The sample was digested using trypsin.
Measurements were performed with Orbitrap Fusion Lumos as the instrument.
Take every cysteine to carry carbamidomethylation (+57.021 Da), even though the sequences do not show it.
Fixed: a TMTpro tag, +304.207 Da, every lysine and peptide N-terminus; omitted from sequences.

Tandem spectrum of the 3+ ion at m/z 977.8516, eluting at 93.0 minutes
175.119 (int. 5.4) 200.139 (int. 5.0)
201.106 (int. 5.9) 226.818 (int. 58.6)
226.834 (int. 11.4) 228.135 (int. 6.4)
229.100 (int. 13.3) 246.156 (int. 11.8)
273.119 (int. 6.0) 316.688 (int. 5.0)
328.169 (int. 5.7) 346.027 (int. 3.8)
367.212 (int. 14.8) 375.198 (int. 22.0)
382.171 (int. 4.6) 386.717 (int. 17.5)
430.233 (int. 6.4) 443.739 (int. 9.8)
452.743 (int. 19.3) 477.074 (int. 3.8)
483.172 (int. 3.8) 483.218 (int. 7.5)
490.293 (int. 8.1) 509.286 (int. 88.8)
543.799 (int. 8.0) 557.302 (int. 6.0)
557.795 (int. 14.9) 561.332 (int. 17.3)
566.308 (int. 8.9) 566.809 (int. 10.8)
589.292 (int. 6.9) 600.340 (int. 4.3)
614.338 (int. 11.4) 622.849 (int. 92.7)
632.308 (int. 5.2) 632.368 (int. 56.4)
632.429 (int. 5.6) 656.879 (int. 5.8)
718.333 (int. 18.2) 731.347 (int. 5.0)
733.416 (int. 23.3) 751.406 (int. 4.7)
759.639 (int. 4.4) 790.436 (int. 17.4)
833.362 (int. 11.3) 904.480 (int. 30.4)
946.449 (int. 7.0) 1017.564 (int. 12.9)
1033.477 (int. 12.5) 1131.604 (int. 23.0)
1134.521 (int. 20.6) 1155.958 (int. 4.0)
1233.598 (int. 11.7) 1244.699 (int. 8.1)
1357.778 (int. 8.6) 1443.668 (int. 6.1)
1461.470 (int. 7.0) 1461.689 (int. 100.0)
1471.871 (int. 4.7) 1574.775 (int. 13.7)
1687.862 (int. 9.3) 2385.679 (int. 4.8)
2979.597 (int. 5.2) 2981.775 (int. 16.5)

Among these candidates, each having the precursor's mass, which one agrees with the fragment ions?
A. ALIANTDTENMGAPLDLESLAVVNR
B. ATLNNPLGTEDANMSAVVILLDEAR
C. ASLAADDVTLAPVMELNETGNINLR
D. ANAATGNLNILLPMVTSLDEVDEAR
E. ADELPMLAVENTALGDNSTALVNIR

Chosen: D (ANAATGNLNILLPMVTSLDEVDEAR). Matches (b and y ions) = 1 for A, 4 for B, 1 for C, 24 for D and 4 for E.

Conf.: confident, 99%
Fragment assignments: 175.119 (y1+); 200.139 (internal-NL-CO); 201.106 (internal-PM-CO); 228.135 (internal-NL); 229.100 (internal-PM); 246.156 (y2+); 273.119 (internal-TGN); 328.169 (internal-PMV); 375.198 (y3+); 490.293 (b2+); 561.332 (b3+); 589.292 (y5+); 632.368 (b4+); 718.333 (y6+); 731.347 (y13++); 733.416 (b5+); 790.436 (b6+); 833.362 (y7+); 904.480 (b7+); 946.449 (y8+); 1017.564 (b8+); 1033.477 (y9+); 1131.604 (b9+); 1134.521 (y10+); 1233.598 (y11+); 1244.699 (b10+); 1357.778 (b11+); 1443.668 (y13-H2O+); 1461.689 (y13+); 1574.775 (y14+); 1687.862 (y15+)